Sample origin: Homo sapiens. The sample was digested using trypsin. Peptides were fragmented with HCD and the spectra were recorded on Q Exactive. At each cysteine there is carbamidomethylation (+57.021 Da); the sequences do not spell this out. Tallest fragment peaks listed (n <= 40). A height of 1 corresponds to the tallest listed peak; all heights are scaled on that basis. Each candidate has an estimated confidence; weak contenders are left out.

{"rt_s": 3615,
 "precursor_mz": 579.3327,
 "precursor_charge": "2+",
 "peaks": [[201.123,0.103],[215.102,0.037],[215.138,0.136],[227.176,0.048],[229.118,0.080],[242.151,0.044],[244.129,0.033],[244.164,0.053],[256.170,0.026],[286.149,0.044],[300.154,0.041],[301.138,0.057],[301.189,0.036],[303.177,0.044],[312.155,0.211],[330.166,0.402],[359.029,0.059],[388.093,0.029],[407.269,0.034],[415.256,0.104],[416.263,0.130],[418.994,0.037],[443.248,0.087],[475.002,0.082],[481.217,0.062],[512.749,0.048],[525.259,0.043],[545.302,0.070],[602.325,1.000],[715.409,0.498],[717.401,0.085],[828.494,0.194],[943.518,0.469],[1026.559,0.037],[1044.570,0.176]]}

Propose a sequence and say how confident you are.
  LTDLLGELQR | secure

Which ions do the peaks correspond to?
{"y2 +QR": 303.177, "y3 +L": 416.263, "y4 +E": 545.302, "y5 +G": 602.325, "y6 +L": 715.409, "y7 +L": 828.494, "y8 +D": 943.518, "y9 +T": 1044.570, "b2 +LT": 215.138, "b3 +D": 330.166, "b4 +L": 443.248, "y2-NH3": 286.149, "y9-H2O": 1026.559, "b3-H2O": 312.155, "a4": 415.256, "internal DL-CO": 201.123, "internal LL": 227.176, "internal DL": 229.118, "internal LQ": 242.151, "internal LGE": 300.154}

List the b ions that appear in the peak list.
b2, b3 and b4.

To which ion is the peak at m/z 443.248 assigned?
The peak at m/z 443.248 comes from b4, that is, the first 4 residues (LTDL), charge 1+.

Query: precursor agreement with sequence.
That is an error of +4.9 ppm, since the calculated m/z is 579.3299.

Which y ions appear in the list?
y2, y3, y4, y5, y6, y7, y8 and y9.